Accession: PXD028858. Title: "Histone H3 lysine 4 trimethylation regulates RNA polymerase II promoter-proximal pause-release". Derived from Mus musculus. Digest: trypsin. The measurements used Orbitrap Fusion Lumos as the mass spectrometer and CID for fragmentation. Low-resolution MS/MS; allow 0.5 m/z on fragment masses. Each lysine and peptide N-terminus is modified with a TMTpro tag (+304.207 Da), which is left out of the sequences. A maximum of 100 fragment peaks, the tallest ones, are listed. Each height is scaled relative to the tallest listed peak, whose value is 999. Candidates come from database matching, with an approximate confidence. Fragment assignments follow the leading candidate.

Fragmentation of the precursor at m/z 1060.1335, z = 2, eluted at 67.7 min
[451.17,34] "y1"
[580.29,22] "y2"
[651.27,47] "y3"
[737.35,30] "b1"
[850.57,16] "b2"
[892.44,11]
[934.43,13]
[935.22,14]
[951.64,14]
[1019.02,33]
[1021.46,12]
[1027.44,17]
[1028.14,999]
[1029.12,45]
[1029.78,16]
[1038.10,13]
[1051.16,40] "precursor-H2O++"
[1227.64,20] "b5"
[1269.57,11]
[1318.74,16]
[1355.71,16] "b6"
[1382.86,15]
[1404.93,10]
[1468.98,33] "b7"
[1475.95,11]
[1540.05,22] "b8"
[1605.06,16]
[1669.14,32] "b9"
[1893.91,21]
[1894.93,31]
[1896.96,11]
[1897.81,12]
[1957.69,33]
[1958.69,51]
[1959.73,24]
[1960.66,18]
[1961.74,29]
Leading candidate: KLTM[Oxidation]EQIAEK - 0.99
Formula: C75[13C]21H166N16[15N]6O27S | Theoretical neutral mass: 2118.2540 Da | Mass error: -0.7 ppm | Share of listed intensity explained: 17% | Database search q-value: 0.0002 | Precursor neutral mass: 2118.252 Da | Stretches of unproven order: T3-E5